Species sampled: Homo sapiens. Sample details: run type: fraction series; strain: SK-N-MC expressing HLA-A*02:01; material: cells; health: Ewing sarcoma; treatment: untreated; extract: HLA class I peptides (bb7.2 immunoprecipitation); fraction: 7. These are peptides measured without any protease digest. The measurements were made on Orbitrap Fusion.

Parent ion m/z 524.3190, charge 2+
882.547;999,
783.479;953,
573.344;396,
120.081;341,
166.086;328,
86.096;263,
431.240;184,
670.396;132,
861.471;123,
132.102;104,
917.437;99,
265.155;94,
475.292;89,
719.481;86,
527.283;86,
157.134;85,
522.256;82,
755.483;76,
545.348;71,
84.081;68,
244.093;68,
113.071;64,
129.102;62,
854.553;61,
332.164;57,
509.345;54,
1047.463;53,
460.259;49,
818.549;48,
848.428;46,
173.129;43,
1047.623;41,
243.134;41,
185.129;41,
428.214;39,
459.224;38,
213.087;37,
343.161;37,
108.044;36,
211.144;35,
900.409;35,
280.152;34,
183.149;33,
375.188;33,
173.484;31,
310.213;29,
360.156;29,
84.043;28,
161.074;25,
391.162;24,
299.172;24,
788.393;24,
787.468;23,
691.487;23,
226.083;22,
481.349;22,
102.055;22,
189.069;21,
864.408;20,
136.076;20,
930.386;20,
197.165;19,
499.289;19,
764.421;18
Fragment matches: 166.086 y1; 265.155 y2; 475.292 y4; 460.259 b4; 573.344 b5; 670.396 b6; 783.479 b7; 882.547 b8; 509.345 b5-CH4SO; 719.481 b7-CH4SO; 818.549 b8-CH4SO; 545.348 a5; 755.483 a7; 854.553 a8; 1047.623 precursor; 157.134 AI-CO internal; 183.149 IP-CO internal; 185.129 AI internal; 211.144 IP internal; 310.213 PLV internal; 332.164 LM[+15.9949]A internal; 84.081 immonium K-NH3; 86.096 immonium L/I; 120.081 immonium F
Proposed peptide: KLM[+15.9949]AIPLVF (prob. 99%)
Elemental formula: C51H86N10O11S
Calculated monoisotopic mass: 1046.6198 Da
Precursor mass error: +3.5 ppm
Backbone bonds with an ion: 5 of 8
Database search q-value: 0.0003
Measured neutral mass: 1046.623 Da
Order not shown by the fragments: K1-A4